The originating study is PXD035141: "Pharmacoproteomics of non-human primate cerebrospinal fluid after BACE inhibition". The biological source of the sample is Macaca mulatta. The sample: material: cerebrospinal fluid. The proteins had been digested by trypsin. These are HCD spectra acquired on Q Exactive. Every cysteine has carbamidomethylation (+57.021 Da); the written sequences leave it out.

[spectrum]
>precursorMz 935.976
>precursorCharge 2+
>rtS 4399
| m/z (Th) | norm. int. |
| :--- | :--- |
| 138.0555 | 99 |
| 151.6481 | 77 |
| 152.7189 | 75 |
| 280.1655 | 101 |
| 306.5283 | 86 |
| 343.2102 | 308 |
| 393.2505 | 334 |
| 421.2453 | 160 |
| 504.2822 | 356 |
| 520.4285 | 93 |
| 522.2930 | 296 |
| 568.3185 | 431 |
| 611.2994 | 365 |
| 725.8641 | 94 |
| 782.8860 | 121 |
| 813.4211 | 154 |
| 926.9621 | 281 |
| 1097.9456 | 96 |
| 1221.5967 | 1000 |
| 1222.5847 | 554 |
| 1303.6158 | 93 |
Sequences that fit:
* [Gln->pyro-Glu]-QPVLTQPSSHSASPGAPAR [fairly high, 90%]
Modifications: cyclisation to pyroglutamate on the N-terminus
Elemental formula: C80H127N25O27
Share of listed intensity explained: 77%
Bonds covered: 6 of 18
Measured neutral mass: 1869.937 Da
Residues the ladder does not order: Q1-L4, P7-H10, S11-S13, P14-A16, P17-R19
Labelled peaks: 280.1655 a3, 343.2102 y3, 393.2505 a4, 421.2453 b4, 504.2822 b5-H2O, 522.2930 b5, 568.3185 y6, 611.2994 y13^2, 725.8641 y15^2, 813.4211 y9, 926.9621 parent-H2O^2, 1221.5967 y13, 1303.6158 b13